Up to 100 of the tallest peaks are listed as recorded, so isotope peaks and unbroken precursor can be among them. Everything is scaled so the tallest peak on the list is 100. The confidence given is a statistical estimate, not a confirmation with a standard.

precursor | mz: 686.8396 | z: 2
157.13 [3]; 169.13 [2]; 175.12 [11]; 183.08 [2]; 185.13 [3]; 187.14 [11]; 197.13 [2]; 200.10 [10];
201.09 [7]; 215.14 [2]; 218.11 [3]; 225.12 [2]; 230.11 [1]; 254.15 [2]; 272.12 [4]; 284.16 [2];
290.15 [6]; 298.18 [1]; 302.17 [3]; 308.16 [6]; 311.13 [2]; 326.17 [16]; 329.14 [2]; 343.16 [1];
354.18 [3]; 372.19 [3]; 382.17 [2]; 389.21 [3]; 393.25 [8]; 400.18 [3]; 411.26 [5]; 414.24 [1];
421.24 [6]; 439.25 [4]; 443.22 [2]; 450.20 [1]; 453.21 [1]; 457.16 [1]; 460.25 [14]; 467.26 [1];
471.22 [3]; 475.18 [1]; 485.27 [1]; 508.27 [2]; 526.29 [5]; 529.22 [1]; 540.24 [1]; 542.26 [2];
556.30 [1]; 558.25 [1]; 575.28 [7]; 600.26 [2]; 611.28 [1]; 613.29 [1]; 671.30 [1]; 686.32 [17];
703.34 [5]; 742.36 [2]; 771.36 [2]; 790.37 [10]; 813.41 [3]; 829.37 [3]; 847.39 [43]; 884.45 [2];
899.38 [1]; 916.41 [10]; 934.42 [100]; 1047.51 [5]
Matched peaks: 175.12 y1 +R; 290.15 y2 +D; 389.21 y3 +V; 460.25 y4 +A; 575.28 y5 +D; 703.34 y6 +Q; 790.37 y7 +S; 847.39 y8 +G; 934.42 y9 +S; 1047.51 y10 +I; 225.12 b2 +[Gln->pyro-Glu]-QI; 326.17 b3 +T; 439.25 b4 +I; 526.29 b5 +S; 372.19 y3-NH3; 443.22 y4-NH3; 558.25 y5-NH3; 916.41 y9-H2O; 308.16 b3-H2O; 421.24 b4-H2O; 508.27 b5-H2O; 197.13 a2; 298.18 a3; 411.26 a4; 187.14 internal IT-CO; 215.14 internal IT; 284.16 internal TIS-H2O; 302.17 internal TIS
Likeliest peptide: [Gln->pyro-Glu]-QITISGSQDAVDR - 99%
Molecular formula: C56H93N17O23 | Precursor mass error: +1.2 ppm | Backbone bonds with an ion: 11 of 12 | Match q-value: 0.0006 | Measured neutral mass: 1371.665 Da

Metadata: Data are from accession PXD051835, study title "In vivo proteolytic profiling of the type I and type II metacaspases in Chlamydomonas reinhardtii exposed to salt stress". The sample was sourced from Chlamydomonas reinhardtii. Peptides were produced with trypsin as the protease. Acquisition instrument: Q Exactive HF.